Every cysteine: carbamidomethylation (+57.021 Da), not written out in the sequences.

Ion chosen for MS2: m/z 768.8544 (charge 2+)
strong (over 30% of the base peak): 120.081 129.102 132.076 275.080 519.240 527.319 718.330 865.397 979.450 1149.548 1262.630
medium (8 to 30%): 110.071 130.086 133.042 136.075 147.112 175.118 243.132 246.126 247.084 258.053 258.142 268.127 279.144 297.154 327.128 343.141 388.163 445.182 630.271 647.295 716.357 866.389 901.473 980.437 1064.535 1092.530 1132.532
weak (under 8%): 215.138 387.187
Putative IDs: {"NCIGLNFAQNEEK": "90%"}
Calculated monoisotopic mass: 1535.7038 Da; Mass error: -6.2 ppm; Intensity explained: 67%; Backbone bonds with an ion: 10 of 12; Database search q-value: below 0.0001; Protein match: CYP4B1 (MEDL_1267, A0A8S3PP86); Measured neutral mass: 1535.694 Da
Peak labels: 120.081 immonium F; 129.102 y1-H2O+; 130.086 y1-NH3+; 133.042 immonium C(cam); 147.112 y1+; 247.084 a2+; 258.053 b2-NH3+; 258.142 y2-H2O+; 275.080 b2+; 387.187 y3-H2O+; 388.163 b3+; 445.182 b4+; 519.240 y4+; 630.271 y5-NH3+; 647.295 y5+; 718.330 y6+; 865.397 y7+; 979.450 y8+; 1092.530 y9+; 1132.532 b10+; 1149.548 y10+; 1262.630 y11+

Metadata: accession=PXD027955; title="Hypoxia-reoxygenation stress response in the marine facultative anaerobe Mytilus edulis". Organism: Mytilus edulis. Sample conditions: material: digestive gland mitochondria; extract: phosphoprotein enrichment; treatment: hypoxia-reoxygenation (10 min anoxia, 15 min reoxygenation). Enzymatic digestion was performed using trypsin. Spectra from Q Exactive.